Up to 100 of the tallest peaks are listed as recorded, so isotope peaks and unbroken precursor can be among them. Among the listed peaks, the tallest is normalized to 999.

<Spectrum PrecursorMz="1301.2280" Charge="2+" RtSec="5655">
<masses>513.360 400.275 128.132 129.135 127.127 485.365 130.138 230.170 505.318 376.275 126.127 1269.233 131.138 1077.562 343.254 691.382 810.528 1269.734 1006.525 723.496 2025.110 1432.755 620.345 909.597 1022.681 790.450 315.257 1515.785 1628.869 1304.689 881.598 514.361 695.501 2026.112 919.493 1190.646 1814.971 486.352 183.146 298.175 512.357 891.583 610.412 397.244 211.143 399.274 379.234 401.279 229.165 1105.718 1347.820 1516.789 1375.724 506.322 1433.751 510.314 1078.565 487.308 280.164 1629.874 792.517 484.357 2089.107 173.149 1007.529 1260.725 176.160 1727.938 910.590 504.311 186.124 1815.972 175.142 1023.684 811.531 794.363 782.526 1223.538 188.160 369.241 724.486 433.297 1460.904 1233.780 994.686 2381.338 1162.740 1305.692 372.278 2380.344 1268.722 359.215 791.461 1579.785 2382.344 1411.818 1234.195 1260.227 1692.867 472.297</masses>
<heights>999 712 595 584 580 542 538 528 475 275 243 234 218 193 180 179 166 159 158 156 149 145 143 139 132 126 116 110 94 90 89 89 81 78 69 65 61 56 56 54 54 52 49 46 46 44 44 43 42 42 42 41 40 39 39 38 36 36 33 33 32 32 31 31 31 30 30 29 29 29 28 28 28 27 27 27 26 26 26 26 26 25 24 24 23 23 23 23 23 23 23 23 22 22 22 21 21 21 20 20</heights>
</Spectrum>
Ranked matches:
1) [+229.1629]-LGIPISVLM[+15.9949]GANIASEVADEK[+229.1629] (99%)
Mods: a TMT 6/10/11-plex tag on the N-terminus, oxidation on M9 and a TMT 6/10/11-plex tag on K21
Monoisotopic mass: 2600.4501 Da
Explained intensity: 92%
Measured neutral mass: 2600.441 Da
Stretches of unproven order: none
Peaks accounted for:
* 126.127 = tag reporter
* 127.127 = tag reporter
* 128.132 = tag reporter
* 129.135 = tag reporter
* 130.138 = tag reporter
* 131.138 = tag reporter
* 211.143 = IP internal
* 230.170 = cleaved tag
* 280.164 = PIS-H2O internal
* 298.175 = PIS internal
* 315.257 = a1
* 343.254 = b1
* 372.278 = a2
* 376.275 = y1
* 397.244 = PISV internal
* 400.275 = b2
* 401.279 = b2 isotope
* 485.365 = a3
* 487.308 = y2-H2O
* 505.318 = y2
* 506.322 = y2 isotope
* 513.360 = b3
* 514.361 = b3 isotope
* 610.412 = b4
* 620.345 = y3
* 691.382 = y4
* 695.501 = a5
* 723.496 = b5
* 790.450 = y5
* 792.517 = b6-H2O
* 810.528 = b6
* 811.531 = b6 isotope
* 881.598 = a7
* 891.583 = b7-H2O
* 909.597 = b7
* 919.493 = y6
* 994.686 = a8
* 1006.525 = y7
* 1007.529 = y7 isotope
* 1022.681 = b8
* 1023.684 = b8 isotope
* 1077.562 = y8
* 1078.565 = y8 isotope
* 1105.718 = b9-CH4SO
* 1162.740 = b10-CH4SO
* 1190.646 = y9
* 1233.780 = b11-CH4SO
* 1269.233 = prec-CH4SO 2+
* 1269.734 = prec-CH4SO 2+ isotope
* 1304.689 = y10
* 1305.692 = y10 isotope
* 1347.820 = b12-CH4SO
* 1375.724 = y11
* 1411.818 = b12
* 1432.755 = y12
* 1433.751 = y12 isotope
* 1460.904 = b13-CH4SO
* 1515.785 = y13-CH4SO
* 1516.789 = y13-CH4SO isotope
* 1579.785 = y13
* 1628.869 = y14-CH4SO
* 1629.874 = y14-CH4SO isotope
* 1692.867 = y14
* 1727.938 = y15-CH4SO
* 1814.971 = y16-CH4SO
* 1815.972 = y16-CH4SO isotope
* 2025.110 = y18-CH4SO
* 2026.112 = y18-CH4SO isotope
* 2089.107 = y18

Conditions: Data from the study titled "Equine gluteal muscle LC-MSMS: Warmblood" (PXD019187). This sample is of Equus caballus origin. Protease for the digest: trypsin. MS used: Q Exactive HF.